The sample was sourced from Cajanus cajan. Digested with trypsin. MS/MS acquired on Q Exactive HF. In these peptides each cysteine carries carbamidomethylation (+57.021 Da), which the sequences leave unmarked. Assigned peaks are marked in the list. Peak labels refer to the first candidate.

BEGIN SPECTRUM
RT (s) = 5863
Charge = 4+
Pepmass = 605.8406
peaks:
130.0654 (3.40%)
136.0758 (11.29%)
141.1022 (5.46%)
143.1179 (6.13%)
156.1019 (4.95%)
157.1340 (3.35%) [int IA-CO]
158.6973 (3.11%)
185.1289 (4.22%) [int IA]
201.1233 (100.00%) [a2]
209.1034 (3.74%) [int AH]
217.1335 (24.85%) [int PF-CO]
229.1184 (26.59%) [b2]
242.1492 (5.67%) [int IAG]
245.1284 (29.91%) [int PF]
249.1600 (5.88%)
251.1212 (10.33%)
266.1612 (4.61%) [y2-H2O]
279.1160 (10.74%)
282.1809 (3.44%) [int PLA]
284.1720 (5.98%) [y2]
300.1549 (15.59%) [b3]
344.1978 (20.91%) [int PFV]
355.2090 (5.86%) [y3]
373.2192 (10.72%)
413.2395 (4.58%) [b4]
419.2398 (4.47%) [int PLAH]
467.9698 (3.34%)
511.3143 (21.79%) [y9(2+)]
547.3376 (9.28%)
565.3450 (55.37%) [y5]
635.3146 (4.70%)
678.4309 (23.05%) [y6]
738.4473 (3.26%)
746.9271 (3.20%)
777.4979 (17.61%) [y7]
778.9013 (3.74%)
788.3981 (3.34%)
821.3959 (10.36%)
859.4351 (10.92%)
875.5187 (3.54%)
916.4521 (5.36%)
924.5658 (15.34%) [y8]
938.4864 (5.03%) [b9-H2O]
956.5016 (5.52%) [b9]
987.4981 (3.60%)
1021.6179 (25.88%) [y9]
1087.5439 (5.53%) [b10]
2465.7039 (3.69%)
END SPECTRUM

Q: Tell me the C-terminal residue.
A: Lysine [K].

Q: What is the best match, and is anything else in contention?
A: {"DIALANKETMIAGAPFVLPLAHK": "99%"}

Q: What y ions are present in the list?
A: y2, y3, y5, y6, y7, y8 and y9.